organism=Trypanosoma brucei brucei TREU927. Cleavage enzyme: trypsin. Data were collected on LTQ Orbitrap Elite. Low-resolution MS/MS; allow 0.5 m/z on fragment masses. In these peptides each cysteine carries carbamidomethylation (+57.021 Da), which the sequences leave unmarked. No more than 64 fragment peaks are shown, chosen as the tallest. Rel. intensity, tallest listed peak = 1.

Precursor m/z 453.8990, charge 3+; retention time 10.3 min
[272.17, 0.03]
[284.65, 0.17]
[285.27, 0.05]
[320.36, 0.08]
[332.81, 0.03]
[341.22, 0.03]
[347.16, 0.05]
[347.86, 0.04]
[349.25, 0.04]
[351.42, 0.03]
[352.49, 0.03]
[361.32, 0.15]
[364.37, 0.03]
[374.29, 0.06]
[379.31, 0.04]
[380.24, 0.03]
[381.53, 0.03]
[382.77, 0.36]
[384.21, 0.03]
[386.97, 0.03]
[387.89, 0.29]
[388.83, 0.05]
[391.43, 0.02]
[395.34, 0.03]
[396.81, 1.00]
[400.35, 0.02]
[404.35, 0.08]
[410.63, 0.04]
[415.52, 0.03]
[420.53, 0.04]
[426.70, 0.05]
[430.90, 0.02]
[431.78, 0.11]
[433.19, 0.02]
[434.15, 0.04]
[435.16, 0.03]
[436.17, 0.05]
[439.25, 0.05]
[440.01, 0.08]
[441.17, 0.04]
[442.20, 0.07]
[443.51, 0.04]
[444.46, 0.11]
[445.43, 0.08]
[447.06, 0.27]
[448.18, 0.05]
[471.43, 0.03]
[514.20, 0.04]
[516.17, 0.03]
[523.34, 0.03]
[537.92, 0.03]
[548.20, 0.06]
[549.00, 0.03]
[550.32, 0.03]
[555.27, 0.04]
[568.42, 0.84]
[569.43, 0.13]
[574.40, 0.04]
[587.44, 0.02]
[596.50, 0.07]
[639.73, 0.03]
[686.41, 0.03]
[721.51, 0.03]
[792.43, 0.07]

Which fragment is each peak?
400.35 = y4, 471.43 = y5, 568.42 = y6, 284.65 = y6 2+, 320.36 = y7 2+, 574.40 = b4, 721.51 = b5, 361.32 = b5 2+, 792.43 = b6, 396.81 = b6 2+, 387.89 = b6-H2O 2+, 569.43 = y6 13C

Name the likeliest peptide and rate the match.
QRECFAPAPVGK
How sure: confident, 98%

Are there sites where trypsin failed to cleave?
1 left uncut: after R2.

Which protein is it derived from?
RNA helicase (Tb04.2H8.840, Q583X9), residues 866 to 877.

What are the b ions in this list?
b4, b5 and b6.